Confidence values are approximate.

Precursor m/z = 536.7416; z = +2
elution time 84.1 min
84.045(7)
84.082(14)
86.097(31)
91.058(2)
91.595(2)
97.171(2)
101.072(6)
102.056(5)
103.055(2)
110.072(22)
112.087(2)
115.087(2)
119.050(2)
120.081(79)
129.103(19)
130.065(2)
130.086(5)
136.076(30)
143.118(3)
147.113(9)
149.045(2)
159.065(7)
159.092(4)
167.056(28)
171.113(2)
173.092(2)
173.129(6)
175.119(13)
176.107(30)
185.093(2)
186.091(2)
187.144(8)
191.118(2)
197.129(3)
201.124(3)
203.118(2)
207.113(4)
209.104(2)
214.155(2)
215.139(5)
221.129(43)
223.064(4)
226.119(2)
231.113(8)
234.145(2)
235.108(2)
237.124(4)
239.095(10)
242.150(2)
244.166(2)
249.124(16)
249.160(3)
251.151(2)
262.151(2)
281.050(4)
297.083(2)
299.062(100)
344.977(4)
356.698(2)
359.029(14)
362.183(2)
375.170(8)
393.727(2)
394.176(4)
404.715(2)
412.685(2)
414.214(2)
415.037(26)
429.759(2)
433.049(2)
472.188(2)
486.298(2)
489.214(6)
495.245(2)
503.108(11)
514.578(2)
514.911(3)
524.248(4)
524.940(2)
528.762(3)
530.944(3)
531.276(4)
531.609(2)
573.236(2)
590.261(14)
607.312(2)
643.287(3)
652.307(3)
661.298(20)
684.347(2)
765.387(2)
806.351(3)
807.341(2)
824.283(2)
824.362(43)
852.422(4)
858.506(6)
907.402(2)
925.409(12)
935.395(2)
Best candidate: FTYATNC[Nethylmaleimide]K
Probability correct: 99%
Modifications: N-ethylmaleimide on C7; Molecular formula: C48H69N11O15S; Calculated mass: 1071.4695 Da; Error: -0.8 ppm; Bond coverage: 7 of 7; Source protein: E3 SUMO-protein ligase RanBP2 (Nup358, A0A0B4K7J2); Residues: 1689-1696; Neutral mass: 1071.469 Da; Order taken from the database: none
Assignments:
- 147.113: y1
- 375.170: y2
- 489.214: y3
- 590.261: y4
- 661.298: y5
- 824.362: y6
- 412.685: y6 2+
- 925.409: y7
- 249.124: b2
- 129.103: y1-H2O
- 130.086: y1-NH3
- 472.188: y3-NH3
- 573.236: y4-NH3
- 643.287: y5-H2O
- 806.351: y6-H2O
- 807.341: y6-NH3
- 907.402: y7-H2O
- 231.113: b2-H2O
- 394.176: b3-H2O
- 221.129: a2
- 84.082: imm(K-NH3)
- 120.081: imm(F)
- 136.076: imm(Y)

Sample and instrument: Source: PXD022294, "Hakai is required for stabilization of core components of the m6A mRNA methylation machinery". The biological source of the sample is Drosophila melanogaster. Sample conditions: strain: S2R+; material: cells; genotype: control knockdown (lacZ dsRNA). Cleaved with trypsin. MS instrument: Q Exactive Plus | fragmentation: HCD.